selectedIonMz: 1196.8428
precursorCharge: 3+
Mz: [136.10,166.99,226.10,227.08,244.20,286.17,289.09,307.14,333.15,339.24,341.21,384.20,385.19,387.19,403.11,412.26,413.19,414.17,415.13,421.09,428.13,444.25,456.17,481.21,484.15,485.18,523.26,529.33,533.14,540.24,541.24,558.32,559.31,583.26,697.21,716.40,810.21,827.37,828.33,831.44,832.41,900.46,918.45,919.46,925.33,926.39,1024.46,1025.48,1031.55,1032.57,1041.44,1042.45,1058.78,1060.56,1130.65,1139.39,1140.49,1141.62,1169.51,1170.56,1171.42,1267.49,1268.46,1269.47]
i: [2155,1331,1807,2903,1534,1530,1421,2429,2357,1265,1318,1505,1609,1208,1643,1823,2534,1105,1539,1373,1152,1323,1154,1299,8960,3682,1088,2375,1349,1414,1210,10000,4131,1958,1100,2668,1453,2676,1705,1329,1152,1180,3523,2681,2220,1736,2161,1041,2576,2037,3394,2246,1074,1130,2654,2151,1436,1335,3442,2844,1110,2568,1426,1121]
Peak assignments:
333.15 y3 +GEK
558.32 y5 +PQ
716.40 y7 +GT
831.44 y8 +D
918.45 y9 +S
1031.55 y10 +I
1130.65 y11 +V
286.17 b2 +RE
415.13 b3 +E
810.21 b6 +S[Phospho]PM
925.33 b7 +D
1024.46 b8 +V
1139.39 b9 +D
1267.49 b10 +Q
444.25 y4-NH3
900.46 y9-H2O
484.15 b4-H3PO4
827.37 b7-H3PO4
1041.44 b9-H3PO4
1169.51 b10-H3PO4
387.19 a3
485.18 b4-H3PO4 iso1
559.31 y5 iso1
828.33 b7-H3PO4 iso1
1025.48 b8 iso1
1032.57 y10 iso1
1042.45 b9-H3PO4 iso1
1140.49 b9 iso1
1170.56 b10-H3PO4 iso1
1268.46 b10 iso1
Assignment: REES[Phospho]PMDVDQPS[Phospho]PSAQDTQSIVISDGTPQGEK
Match probability: 50%
Alternative assignments: REES[Phospho]PMDVDQPSPSAQDTQS[Phospho]IVISDGTPQGEK [15%]; REES[Phospho]PMDVDQPSPS[Phospho]AQDTQSIVISDGTPQGEK [10%]; REES[Phospho]PMDVDQPSPSAQDT[Phospho]QSIVISDGTPQGEK [10%]
The fragments leave the site open.
From protein: E3 ubiquitin-protein ligase HUWE1 (Huwe1, Q7TMY8) | Residues: 3807-3838

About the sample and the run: Organism of origin: Mus musculus. Acquisition was done on Orbitrap Fusion Lumos. Fragment m/z values are accurate only to about 0.5.